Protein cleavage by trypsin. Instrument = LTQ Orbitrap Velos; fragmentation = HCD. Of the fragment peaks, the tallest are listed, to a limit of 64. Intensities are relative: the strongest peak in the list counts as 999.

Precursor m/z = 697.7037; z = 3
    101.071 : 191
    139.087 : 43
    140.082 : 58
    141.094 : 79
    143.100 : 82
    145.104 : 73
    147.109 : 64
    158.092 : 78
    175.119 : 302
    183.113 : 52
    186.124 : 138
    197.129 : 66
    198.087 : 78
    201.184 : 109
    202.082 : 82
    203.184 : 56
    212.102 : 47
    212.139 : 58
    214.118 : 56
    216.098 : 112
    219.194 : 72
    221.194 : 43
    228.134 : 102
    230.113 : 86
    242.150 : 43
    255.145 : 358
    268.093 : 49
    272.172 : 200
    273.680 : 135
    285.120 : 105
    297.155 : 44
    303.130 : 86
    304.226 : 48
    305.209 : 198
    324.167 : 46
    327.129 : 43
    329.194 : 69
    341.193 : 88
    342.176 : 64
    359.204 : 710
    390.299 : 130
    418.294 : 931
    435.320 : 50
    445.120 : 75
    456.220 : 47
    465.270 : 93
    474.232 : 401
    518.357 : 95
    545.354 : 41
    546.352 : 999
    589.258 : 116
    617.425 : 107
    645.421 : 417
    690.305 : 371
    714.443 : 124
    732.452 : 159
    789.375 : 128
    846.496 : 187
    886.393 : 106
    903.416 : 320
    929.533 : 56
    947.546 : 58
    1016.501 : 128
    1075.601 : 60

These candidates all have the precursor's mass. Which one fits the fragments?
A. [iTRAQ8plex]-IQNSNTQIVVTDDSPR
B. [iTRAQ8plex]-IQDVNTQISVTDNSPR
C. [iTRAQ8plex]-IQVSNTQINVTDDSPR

[iTRAQ8plex]-IQVSNTQINVTDDSPR, labeled C.

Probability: 0.99
Matched peaks: 546.35 -> b2, 418.29 -> b1, 359.20 -> y3, 645.42 -> b3, 474.23 -> y4, 690.31 -> y6, 255.15 -> y2-NH3, 903.42 -> y8, 175.12 -> y1, 272.17 -> y2, 305.21 -> intact tag, 101.07 -> immonium Q, 846.50 -> b5, 732.45 -> b4, 186.12 -> int. NV-CO, 390.30 -> a1, 1016.50 -> y9, 789.38 -> y7, 714.44 -> b4-H2O, 589.26 -> y5, 216.10 -> int. NT, 617.43 -> a3, 886.39 -> y8-NH3, 285.12 -> int. SNT-H2O, 228.13 -> int. QV, 518.36 -> a2, 341.19 -> y3-H2O, 230.11 -> int. TQ, 303.13 -> int. SNT, 202.08 -> int. SN, 158.09 -> y1-NH3, 198.09 -> int. NT-H2O, 342.18 -> y3-NH3, 1075.60 -> b7, 947.55 -> b6, 929.53 -> b6-H2O, 214.12 -> int. NV, 212.10 -> int. TQ-H2O, 456.22 -> y4-H2O, 242.15 -> int. QI